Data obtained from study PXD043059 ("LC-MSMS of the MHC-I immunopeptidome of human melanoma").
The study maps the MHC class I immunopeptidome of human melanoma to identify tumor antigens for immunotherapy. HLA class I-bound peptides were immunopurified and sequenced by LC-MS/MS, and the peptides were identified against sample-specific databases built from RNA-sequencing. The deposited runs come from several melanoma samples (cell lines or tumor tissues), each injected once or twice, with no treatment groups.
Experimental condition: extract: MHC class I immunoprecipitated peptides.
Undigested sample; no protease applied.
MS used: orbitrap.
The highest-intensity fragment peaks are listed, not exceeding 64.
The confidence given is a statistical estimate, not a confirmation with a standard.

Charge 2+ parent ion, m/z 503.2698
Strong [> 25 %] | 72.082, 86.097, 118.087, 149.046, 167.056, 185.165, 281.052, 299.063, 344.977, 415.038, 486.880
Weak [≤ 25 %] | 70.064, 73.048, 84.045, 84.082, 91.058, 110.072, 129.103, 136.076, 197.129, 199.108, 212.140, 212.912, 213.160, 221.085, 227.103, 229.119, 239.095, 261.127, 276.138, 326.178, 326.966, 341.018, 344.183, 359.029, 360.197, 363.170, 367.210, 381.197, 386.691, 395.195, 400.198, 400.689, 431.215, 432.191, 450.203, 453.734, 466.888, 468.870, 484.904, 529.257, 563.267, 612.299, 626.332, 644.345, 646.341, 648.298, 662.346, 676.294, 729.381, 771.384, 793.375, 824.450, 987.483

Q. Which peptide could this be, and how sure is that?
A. VIM(+15.99)KSSPEV
Confidence: 0.99
Runners-up: none found

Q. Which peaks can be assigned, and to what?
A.
| m/z | ion |
|---|---|
| 185.165 | a2 |
| 72.082 | imm(V) |
| 86.097 | imm(L/I) |
| 118.087 | y1 |
| 213.160 | b2 |
| 70.064 | imm(P) |
| 793.375 | y7 |
| 344.183 | y3 |
| 84.082 | imm(K-NH3) |
| 729.381 | y7-CH4SO |
| 646.341 | y6 |
| 450.203 | int. M(+15.99)KSS |
| 644.345 | b6-H2O |
| 453.734 | y8^2 |
| 229.119 | y2-H2O |
| 360.197 | b3 |
| 363.170 | int. M(+15.99)KS |
| 84.045 | imm(E-H2O) |
| 431.215 | y4 |
| 824.450 | b8-CH4SO |

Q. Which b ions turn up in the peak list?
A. b2 and b3.